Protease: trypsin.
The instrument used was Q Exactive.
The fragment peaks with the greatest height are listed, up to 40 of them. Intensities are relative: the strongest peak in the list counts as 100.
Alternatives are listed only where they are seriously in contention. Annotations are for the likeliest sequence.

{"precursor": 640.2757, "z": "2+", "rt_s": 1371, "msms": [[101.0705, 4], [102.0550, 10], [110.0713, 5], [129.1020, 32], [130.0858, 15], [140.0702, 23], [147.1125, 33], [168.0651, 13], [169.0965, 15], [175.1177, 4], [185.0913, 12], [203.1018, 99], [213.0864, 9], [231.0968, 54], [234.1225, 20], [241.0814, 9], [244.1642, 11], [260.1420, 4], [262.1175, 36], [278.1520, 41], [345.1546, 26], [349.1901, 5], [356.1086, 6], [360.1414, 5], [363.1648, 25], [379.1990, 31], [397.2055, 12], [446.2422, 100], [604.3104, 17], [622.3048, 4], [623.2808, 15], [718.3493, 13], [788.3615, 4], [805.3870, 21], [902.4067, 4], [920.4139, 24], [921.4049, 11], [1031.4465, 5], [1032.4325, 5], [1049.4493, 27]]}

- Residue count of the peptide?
  Number of residues: 12.

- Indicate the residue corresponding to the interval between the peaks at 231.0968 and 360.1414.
  Between the peaks lies a gap of 129.0446, matching glutamate (E), for which the residue mass is 129.0426.

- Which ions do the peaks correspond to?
  147.1125: y1 +K, 278.1520: y2 +M, 349.1901: y3 +A, 446.2422: y4 +P, 604.3104: y6 +GT, 718.3493: y7 +N, 805.3870: y8 +S, 920.4139: y9 +D, 1049.4493: y10 +E, 231.0968: b2 +TE, 360.1414: b3 +E, 129.1020: y1-H2O, 130.0858: y1-NH3, 260.1420: y2-H2O, 788.3615: y8-NH3, 902.4067: y9-H2O, 1031.4465: y10-H2O, 1032.4325: y10-NH3, 213.0864: b2-H2O, 203.1018: a2, 169.0965: int PA, 102.0550: Imm-E

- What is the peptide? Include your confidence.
  TEEDSNGTPAMK (99%)

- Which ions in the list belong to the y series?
  y1, y2, y3, y4, y6, y7, y8, y9 and y10.